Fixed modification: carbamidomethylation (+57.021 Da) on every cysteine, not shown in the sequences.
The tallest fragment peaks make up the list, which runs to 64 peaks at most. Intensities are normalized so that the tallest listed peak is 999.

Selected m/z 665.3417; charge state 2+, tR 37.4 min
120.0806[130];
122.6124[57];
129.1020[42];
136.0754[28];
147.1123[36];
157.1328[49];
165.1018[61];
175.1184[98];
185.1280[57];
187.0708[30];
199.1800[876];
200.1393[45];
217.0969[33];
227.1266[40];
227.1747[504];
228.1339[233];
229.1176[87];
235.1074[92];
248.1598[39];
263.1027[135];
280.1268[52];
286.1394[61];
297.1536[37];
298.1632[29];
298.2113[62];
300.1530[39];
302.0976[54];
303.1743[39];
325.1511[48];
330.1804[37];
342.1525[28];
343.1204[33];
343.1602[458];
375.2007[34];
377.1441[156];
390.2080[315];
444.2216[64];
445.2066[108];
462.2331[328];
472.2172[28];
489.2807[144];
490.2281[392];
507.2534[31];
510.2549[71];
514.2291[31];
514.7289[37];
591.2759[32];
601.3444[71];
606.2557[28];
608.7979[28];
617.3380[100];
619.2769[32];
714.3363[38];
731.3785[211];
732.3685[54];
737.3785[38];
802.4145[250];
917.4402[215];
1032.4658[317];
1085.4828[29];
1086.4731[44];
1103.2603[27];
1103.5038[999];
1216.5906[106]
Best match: ILADDANQVSQR
Confidence in the match: 99%
Modified residues: none; Chemical formula: C54H92N18O21; Neutral mass: 1328.669 Da; Stretches of unproven order: none
Fragment assignments: 157.13 internal LA-CO; 175.12 y(1); 185.13 internal LA; 187.07 internal AD; 199.18 a(2); 200.14 internal QV-CO; 227.17 b(2); 228.13 internal QV; 298.21 b(3); 300.15 internal LAD; 302.10 internal ADD; 303.17 y(2); 390.21 y(3); 489.28 y(4); 510.25 b(5)-H2O; 608.80 y(11)^2+; 617.34 y(5); 731.38 y(6); 802.41 y(7); 917.44 y(8); 1032.47 y(9); 1086.47 y(10)-NH3; 1103.50 y(10); 1216.59 y(11)

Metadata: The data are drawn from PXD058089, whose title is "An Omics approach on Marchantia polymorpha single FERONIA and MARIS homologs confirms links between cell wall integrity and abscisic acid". The sample analysed here came from Marchantia polymorpha. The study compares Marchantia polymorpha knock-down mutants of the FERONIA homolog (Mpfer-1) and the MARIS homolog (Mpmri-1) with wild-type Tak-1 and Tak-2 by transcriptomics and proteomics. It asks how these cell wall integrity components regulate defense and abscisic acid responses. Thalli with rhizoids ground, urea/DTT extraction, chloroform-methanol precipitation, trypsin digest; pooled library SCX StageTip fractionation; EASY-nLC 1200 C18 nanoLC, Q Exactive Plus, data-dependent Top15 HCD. Conditions of this sample: run type: fraction series; material: thallus with rhizoids; pooled conditions: Tak-1, Tak-2, Mpfer-1, Mpmri-1; extract: strong cation exchange fractionation; fraction: SCX fraction 5. Peptides were produced with trypsin as the protease. Instrument: Q Exactive Plus; fragmentation: HCD.